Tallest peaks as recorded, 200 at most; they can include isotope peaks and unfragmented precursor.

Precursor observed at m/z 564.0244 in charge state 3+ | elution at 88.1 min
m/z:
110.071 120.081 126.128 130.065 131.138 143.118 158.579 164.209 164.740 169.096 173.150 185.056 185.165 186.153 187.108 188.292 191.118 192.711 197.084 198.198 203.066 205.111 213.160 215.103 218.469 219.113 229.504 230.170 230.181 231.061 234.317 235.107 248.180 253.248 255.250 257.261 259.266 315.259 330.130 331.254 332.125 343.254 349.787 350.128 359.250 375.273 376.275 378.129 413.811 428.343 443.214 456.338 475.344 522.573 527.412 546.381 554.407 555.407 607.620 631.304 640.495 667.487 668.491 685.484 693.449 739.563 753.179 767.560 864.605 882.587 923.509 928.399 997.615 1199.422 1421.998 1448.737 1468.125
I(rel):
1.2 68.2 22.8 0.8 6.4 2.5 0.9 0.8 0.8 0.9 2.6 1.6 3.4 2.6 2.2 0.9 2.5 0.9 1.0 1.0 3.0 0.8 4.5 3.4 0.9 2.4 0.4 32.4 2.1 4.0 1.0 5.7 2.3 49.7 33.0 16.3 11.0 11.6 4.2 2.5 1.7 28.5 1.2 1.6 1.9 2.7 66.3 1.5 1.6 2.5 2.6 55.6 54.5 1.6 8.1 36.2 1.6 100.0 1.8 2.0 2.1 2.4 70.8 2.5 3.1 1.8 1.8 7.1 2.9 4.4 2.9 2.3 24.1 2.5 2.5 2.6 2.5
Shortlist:
1) [TMT6plex]-ILVLVDDFAVK[TMT6plex] 99%
Molecular formula: C75[13C]8H138N14[15N]2O20 | Theoretical neutral mass: 1689.0482 Da | Backbone bonds with an ion: 10 of 10 | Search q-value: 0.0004 | From protein: Dolichyl-diphosphooligosaccharide--protein glycosyltransferase 48 kDa subunit (KIW84_074332, A0A9D4VS27) | Position in protein: 29-39 | Measured neutral mass: 1689.051 Da | Order not shown by the fragments: none
Matched peaks: 120.081 is Imm-F | 126.128 is reporter | 131.138 is reporter | 185.165 is internal LV-CO | 187.108 is internal VD-CO | 191.118 is internal FA-CO | 203.066 is internal DD-CO | 213.160 is internal LV | 215.103 is internal VD | 219.113 is internal FA | 230.170 is intact tag | 231.061 is internal DD | 315.259 is a1 | 330.130 is internal VDD | 343.254 is b1 | 359.250 is y1-NH3 | 376.275 is y1 | 378.129 is internal DDF | 428.343 is a2 | 443.214 is internal LVDD | 456.338 is b2 | 475.344 is y2 | 527.412 is a3 | 546.381 is y3 | 555.407 is b3 | 640.495 is a4 | 668.491 is b4 | 693.449 is y4 | 739.563 is a5 | 767.560 is b5 | 882.587 is b6 | 923.509 is y6 | 997.615 is b7

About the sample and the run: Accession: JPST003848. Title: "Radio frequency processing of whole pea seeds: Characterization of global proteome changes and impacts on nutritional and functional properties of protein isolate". Sampled organism(s): Lathyrus oleraceus subsp. oleraceus. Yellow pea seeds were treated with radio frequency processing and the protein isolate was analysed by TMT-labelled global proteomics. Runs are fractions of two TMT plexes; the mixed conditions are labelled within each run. Conditions of this sample: material: seed protein isolate. Enzyme: trypsin. Note that the instrument was Q Exactive.